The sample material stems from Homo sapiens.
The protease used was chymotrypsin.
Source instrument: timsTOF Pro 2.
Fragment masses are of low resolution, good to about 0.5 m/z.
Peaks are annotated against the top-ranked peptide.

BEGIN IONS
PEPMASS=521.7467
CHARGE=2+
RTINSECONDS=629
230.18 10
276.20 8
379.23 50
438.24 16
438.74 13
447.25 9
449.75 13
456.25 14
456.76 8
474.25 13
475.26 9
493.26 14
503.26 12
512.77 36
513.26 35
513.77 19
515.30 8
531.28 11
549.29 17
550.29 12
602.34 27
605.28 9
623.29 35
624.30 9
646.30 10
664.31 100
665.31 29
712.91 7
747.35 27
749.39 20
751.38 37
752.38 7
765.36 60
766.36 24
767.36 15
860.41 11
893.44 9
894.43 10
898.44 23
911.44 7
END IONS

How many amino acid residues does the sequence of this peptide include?
Number of residues: 9.

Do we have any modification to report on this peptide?
No modifications to list.

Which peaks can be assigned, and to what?
y3 +TKM = 379.23 | y5 +ED = 623.29 | y6 +K = 751.38 | y7 +F = 898.44 | y7^2 = 449.75 | y8^2 +S = 493.26 | b5 = 549.29 | b6 +D = 664.31 | b7 +T = 765.36 | b8 +K = 893.44 | b8^2 = 447.25 | y5-H2O = 605.28 | b5-H2O = 531.28 | b6-H2O = 646.30 | b7-H2O = 747.35 | precursor-H2O^2 = 512.77 | y5+i = 624.30 | b6+i = 665.31 | y6+i = 752.38 | b7+i = 766.36

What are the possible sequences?
GSFKEDTKM
Estimated probability: 99%

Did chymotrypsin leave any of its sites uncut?
Yes, 1: after F3.

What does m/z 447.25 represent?
m/z: 447.25 | Ion: b8^2 | Description: the first 8 residues (GSFKEDTK), charge 2+

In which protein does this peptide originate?
Microtubule-associated protein 1B (MAP1B, P46821), residues 1511 to 1519.